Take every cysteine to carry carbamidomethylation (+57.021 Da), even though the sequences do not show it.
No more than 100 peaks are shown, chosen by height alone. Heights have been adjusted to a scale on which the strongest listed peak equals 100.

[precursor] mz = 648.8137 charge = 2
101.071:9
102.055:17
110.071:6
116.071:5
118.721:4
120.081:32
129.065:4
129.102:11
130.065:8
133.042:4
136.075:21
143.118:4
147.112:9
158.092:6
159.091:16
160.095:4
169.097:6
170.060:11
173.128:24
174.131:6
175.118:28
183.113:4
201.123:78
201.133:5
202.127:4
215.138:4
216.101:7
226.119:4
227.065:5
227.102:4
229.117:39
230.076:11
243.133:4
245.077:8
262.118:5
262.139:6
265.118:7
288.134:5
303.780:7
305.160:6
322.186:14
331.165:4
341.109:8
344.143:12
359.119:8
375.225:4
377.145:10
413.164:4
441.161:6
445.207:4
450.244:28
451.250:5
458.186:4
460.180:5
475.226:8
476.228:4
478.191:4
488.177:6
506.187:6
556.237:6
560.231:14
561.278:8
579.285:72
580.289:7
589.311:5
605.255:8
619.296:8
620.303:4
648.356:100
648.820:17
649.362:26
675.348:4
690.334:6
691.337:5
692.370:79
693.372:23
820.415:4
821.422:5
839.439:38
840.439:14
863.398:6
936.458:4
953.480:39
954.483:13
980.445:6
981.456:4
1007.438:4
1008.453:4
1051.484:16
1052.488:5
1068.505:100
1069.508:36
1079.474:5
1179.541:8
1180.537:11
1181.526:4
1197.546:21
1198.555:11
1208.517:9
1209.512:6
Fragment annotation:
175.118	y1 +R
322.186	y2 +F
450.244	y3 +Q
579.285	y4 +E
692.370	y5 +I
839.439	y6 +F
953.480	y7 +N
1068.505	y8 +D
1197.546	y9 +E
229.117	b2 +VE
344.143	b3 +D
458.186	b4 +N
605.255	b5 +F
158.092	y1-NH3
305.160	y2-NH3
561.278	y4-H2O
675.348	y5-NH3
821.422	y6-H2O
936.458	y7-NH3
1051.484	y8-NH3
1179.541	y9-H2O
441.161	b4-NH3
201.123	a2
215.138	int(IE-CO)
227.065	int(ED-H2O)
230.076	int(DN)
243.133	int(IE)
245.077	int(ED)
262.118	int(NF)
341.109	int(EDN-H2O)
359.119	int(EDN)
377.145	int(DNF)
506.187	int(EDNF)
101.071	Q immonium
102.055	E immonium
120.081	F immonium
202.127	a2 M+1
451.250	y3 M+1
580.289	y4 M+1
693.372	y5 M+1
840.439	y6 M+1
954.483	y7 M+1
1052.488	y8-NH3 M+1
1069.508	y8 M+1
1180.537	y9-H2O M+1
1198.555	y9 M+1
Plausible peptides:
1. VEDNFIEQFR (0.99)
Modifications: none; Calculated mass: 1295.6146 Da; Cleavages seen: 9 of 9; Specificity: one end was not made by the enzyme; Order not fixed by the main ion series: none

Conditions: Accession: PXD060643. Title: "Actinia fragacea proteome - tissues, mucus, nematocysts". Material from Actinia fragacea was analysed. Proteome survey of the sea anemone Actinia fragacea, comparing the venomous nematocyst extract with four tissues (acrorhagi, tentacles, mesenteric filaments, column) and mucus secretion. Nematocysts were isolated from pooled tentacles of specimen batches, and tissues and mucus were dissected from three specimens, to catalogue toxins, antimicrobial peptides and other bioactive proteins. Sample details: extract: SDT buffer protein extract, trypsin digest. Digestion was done with trypsin. Spectra were recorded on Q Exactive HF using HCD fragmentation.